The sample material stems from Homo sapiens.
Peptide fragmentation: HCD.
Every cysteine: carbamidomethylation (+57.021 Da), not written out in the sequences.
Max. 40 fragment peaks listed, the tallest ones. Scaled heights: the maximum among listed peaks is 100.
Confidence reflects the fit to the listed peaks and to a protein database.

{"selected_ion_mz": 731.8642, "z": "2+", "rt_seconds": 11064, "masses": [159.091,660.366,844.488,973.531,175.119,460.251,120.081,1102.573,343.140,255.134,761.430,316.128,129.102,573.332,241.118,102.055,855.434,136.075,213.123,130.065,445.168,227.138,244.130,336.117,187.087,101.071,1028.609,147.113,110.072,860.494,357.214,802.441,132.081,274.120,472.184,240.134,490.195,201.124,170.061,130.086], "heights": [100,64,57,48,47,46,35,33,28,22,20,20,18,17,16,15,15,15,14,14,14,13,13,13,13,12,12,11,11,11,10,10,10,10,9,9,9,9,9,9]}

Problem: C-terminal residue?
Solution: Arginine (R).

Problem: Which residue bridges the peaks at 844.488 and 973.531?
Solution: A gap of 129.043 fits glutamate (E), residue mass 129.043.

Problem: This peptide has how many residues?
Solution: Residue count: 13.

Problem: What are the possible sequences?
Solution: SSWEELASLGLDR
How sure: firm, 99%
Competing matches: none found

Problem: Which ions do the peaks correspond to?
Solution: 159.09 imm. W | 660.37 y6 | 844.49 y8 | 973.53 y9 | 175.12 y1 | 460.25 y4 | 1102.57 y10 | 343.14 b3-H2O | 316.13 internal WE | 573.33 y5 | 102.06 imm. E | 445.17 internal WEE | 274.12 internal SW | 472.18 b4-H2O | 490.20 b4 | 201.12 internal SL